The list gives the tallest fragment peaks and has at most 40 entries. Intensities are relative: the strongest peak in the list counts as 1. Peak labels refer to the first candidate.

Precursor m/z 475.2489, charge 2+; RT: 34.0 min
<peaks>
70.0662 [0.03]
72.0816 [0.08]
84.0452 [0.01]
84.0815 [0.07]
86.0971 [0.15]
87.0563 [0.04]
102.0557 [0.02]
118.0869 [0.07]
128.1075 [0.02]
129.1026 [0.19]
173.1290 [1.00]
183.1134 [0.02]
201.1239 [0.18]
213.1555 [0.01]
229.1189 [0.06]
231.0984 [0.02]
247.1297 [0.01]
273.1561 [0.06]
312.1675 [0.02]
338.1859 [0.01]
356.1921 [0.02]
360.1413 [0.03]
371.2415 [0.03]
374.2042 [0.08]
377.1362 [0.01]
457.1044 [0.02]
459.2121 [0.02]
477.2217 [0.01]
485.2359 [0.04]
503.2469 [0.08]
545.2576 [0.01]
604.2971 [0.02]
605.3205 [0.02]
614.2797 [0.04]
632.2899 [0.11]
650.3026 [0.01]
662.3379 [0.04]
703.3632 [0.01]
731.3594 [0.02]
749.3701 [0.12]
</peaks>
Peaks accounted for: 118.09 y1 +V, 247.13 y2 +E, 477.22 y4 +TE, 605.32 y5 +K, 662.34 y6 +G, 749.37 y7 +S, 201.12 b2 +SL, 703.36 b7, 229.12 y2-H2O, 459.21 y4-H2O, 731.36 y7-H2O, 183.11 b2-H2O, 173.13 a2, 231.10 internal TE, 273.16 internal SGK, 360.14 internal TEE, 374.20 internal SGKT, 72.08 imm(V), 84.05 imm(E-H2O), 84.08 imm(K-NH3), 86.10 imm(L/I), 102.06 imm(E)
Leading candidate: SLSGKTEEV
Reliability: 0.99
Alternative assignments: nothing close
Modifications: none
Molecular formula: C39H68N10O17
Monoisotopic mass: 948.4764 Da
Intensity explained: 74%
Bond coverage: 6 of 8
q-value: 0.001
From protein: MAX gene-associated protein (MGA, Q8IWI9)
Protein positions: 2501-2509
Precursor neutral mass: 948.483 Da

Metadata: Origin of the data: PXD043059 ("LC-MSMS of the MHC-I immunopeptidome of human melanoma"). The sample under study is from Homo sapiens. Experimental condition: extract: MHC class I immunoprecipitated peptides. The peptides were not produced by a protease digestion step. The instrument used was orbitrap.